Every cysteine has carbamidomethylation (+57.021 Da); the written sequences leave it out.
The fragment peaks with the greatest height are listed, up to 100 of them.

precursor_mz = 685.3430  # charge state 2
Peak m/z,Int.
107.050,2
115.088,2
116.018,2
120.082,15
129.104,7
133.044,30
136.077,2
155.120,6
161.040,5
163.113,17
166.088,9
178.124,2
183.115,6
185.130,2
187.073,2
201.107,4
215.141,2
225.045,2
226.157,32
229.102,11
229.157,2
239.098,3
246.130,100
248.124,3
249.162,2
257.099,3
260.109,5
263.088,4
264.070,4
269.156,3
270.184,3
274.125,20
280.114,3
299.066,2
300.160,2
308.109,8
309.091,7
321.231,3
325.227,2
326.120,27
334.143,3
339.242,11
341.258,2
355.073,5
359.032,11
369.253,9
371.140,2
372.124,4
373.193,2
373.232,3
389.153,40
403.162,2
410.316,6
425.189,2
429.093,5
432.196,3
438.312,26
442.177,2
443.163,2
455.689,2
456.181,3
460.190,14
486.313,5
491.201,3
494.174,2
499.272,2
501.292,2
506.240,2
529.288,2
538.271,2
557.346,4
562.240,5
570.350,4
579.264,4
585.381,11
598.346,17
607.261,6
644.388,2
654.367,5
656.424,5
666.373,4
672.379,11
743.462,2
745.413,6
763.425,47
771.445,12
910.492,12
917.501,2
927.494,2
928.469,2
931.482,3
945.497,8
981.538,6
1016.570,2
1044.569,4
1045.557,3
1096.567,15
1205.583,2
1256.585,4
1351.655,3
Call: CLDAFPKLVCF
Confidence in the match: 99%
Molecular formula: C63H96N14O16S2; Calculated mass: 1368.6570 Da; Precursor error: +10.5 ppm; Matched intensity: 66%; Bond coverage: 9 of 10; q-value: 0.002; Species: Schistosoma japonicum; Precursor neutral mass: 1368.671 Da; Specificity: one end was not made by the enzyme
Annotation:
Imm-F	120.082
a1	133.044
y1	166.088
int. DA	187.073
int. PK	226.157
a2	246.130
int. VC	260.109
b2	274.125
int. LDA	300.160
y2-18	308.109
y2	326.120
int. DAF	334.143
int. PKL	339.242
int. KLV	341.258
b3-18	371.140
int. LVC	373.193
b3	389.153
y3	425.189
a4	432.196
int. PKLV	438.312
b4-18	442.177
b4	460.190
int. FPKL	486.313
int. KLVC	501.292
y4	538.271
a5	579.264
int. PKLVC	598.346
b5	607.261
y5	666.373
y6	763.425
y7	910.492
a8	917.501
b8-18	927.494
b8-17	928.469
b8	945.497
y8	981.538
a9	1016.570
b9	1044.569
y9	1096.567

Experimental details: Organism of origin: Malus domestica. In vitro kinase reaction products separated by 10% SDS-PAGE and stained with Coomassie; in-gel chymotrypsin digestion; nanoflow UPLC on an in-house C18 column (6-95% acetonitrile); Q Exactive top-20 data-dependent acquisition. Recorded for this sample: extract: in-gel chymotrypsin digest. The enzyme used for digestion was chymotrypsin. Note that the instrument was Q Exactive.